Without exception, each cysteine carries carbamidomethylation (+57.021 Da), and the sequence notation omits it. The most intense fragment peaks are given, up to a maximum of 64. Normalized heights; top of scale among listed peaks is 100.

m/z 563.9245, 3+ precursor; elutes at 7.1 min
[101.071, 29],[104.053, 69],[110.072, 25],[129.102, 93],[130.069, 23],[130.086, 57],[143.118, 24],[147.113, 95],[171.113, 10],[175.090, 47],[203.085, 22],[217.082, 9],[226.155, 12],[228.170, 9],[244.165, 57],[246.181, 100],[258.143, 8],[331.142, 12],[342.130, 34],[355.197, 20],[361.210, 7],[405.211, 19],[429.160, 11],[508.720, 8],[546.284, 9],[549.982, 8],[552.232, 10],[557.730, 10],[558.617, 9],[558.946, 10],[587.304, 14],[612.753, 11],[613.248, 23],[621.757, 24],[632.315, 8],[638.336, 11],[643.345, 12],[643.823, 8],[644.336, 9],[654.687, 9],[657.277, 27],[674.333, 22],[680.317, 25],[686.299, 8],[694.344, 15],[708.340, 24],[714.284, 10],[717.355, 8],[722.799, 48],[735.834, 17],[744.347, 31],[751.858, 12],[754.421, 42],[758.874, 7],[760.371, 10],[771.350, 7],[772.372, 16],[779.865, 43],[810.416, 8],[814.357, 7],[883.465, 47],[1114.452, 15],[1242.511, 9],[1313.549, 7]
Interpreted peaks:
mz,ion
147.113,y1 +K
246.181,y2 +V
361.210,y3 +D
587.304,y5 +PE
674.333,y6 +S
680.317,y11^2
744.347,y12^2 +Q
779.865,y13^2 +A
203.085,b2 +MA
331.142,b3 +Q
508.720,b8^2
552.232,b9^2 +S
722.799,b12^2 +PED
129.102,y1-18
130.086,y1-17
228.170,y2-18
771.350,y7-18
735.834,y12-17^2
714.284,b12-17^2
175.090,a2
342.130,internal-PED
429.160,internal-DSPE
101.071,imm. Q
104.053,imm. M
110.072,imm. H
Assignment: MAQYNRHDSPEDVK
How sure: 99%
PTMs: none | Theoretical neutral mass: 1688.7577 Da | Error: -3.5 ppm | Intensity explained: 58% | Backbone bonds with an ion: 8 of 13 | Protein match: Stress-induced-phosphoprotein 1 (STIP1, P31948) | Species: Homo sapiens | Precursor neutral mass: 1688.752 Da | Residues whose order the peaks leave open: Y4-D8, P10-E11

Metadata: Sample species: Homo sapiens. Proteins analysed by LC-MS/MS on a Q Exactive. The technique used to fragment the peptides was HCD.